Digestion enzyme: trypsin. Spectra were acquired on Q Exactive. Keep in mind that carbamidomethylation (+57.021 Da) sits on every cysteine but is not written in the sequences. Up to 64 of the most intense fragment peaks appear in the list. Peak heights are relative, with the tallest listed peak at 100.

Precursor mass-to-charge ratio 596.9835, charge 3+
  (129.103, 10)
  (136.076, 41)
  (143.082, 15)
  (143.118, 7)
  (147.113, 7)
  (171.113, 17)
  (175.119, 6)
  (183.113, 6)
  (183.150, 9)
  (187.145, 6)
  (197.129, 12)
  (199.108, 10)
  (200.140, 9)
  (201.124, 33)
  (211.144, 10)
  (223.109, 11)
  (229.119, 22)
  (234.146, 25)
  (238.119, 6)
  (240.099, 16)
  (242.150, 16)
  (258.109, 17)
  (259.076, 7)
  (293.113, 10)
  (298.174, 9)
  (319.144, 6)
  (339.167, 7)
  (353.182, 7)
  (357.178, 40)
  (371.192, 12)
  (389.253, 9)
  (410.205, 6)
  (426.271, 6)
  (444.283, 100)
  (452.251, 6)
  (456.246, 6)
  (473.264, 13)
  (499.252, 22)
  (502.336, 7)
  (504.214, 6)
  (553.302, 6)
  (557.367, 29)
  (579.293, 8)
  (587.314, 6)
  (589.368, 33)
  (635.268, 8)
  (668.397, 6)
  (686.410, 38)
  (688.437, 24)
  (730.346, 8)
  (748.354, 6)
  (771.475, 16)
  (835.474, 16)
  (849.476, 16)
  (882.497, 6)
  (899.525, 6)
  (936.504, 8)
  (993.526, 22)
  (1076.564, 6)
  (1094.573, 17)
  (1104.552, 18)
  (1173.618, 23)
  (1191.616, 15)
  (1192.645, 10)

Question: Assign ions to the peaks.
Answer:
- 147.113: y1
- 234.146: y2
- 444.283: y4
- 557.367: y5
- 686.410: y6
- 849.476: y7
- 936.504: y8
- 993.526: y9
- 1094.573: y10
- 1191.616: y11
- 143.082: b2
- 242.150: b3
- 371.192: b4
- 499.252: b5
- 129.103: y1-H2O
- 426.271: y4-H2O
- 668.397: y6-H2O
- 1076.564: y10-H2O
- 1173.618: y11-H2O
- 587.314: y11-H2O++
- 353.182: b4-H2O
- 143.118: int(AV-CO)
- 171.113: int(AV)
- 183.113: int(LS-H2O)
- 183.150: int(LP-CO)
- 197.129: int(VP)
- 199.108: int(PT)
- 201.124: int(LS)
- 211.144: int(LP)
- 240.099: int(EQ-H2O)
- 258.109: int(EQ)
- 293.113: int(YE)
- 298.174: int(VPT)
- 456.246: int(VEQV)
- 635.268: int(PTGSYE)
- 136.076: immonium Y

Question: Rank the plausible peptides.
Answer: AAVEQVPTGSYELPLSK
Probability correct: 0.99
Probable co-eluting peptide: DLQM[+15.9949]VSLTLR, 2+, precursor 596.32. Ions: y1 175.119, b2 229.119, b3 357.178, y3 389.253, y4 502.336, b4 504.214, y5 589.368, y6 688.437, y7 835.474